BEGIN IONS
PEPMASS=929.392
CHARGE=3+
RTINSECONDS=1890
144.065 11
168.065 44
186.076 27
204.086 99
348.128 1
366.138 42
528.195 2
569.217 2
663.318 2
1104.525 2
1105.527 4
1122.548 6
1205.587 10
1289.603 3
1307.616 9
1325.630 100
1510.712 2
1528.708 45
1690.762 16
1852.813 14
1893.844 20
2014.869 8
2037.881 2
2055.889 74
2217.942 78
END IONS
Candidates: not identified
Measured neutral mass: 2785.154 Da

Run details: Species sampled: Arabidopsis thaliana. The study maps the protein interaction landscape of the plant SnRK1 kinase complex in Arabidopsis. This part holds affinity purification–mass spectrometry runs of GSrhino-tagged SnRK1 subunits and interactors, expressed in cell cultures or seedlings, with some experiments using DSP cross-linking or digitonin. The peptides result from digestion with trypsin.